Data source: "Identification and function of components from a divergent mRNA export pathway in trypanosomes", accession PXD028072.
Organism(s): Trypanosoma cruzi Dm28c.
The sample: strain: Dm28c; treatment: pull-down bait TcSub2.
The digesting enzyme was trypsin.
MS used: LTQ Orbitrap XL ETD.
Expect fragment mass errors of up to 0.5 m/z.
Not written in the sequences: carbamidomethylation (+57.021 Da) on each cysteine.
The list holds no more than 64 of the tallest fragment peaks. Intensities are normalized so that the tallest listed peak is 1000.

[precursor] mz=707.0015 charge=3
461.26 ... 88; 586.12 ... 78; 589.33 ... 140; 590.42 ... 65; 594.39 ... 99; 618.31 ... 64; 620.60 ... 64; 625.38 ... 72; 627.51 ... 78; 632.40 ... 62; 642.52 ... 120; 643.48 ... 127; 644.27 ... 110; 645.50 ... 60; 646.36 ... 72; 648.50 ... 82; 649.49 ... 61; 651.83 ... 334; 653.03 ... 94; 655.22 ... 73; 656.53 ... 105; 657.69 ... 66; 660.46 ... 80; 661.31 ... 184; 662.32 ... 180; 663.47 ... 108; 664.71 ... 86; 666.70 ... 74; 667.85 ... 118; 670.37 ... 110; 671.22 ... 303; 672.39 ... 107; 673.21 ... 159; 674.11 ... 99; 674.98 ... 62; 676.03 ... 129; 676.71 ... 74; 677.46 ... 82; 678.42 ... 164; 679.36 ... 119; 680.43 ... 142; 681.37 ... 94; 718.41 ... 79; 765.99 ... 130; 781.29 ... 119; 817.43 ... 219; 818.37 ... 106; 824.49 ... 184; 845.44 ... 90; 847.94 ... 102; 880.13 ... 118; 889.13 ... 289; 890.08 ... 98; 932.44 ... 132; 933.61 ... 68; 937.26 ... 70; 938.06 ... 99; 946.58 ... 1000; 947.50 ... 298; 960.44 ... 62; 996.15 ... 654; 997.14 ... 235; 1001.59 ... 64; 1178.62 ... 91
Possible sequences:
#1 KVDESLERDDDVEQSGAAR | high
Molecular formula: C84H139N27O37 | Monoisotopic mass: 2117.9825 Da | Precursor error: +0.1 ppm | Cleavages seen: 10 of 18 | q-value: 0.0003 | Precursor neutral mass: 2117.983 Da | Order not fixed by the main ion series: L6-D10, S15-R19
Labelled peaks: 461.26 [y5+]; 589.33 [y6+]; 590.42 [y6+ isotope]; 594.39 [b10++]; 651.83 [b11++]; 718.41 [y7+]; 765.99 [b13++]; 781.29 [y14++]; 817.43 [y8+]; 818.37 [y8+ isotope]; 824.49 [y15++]; 889.13 [y16++]; 932.44 [y9+]; 933.61 [y9+ isotope]; 946.58 [y17++]; 996.15 [y18++]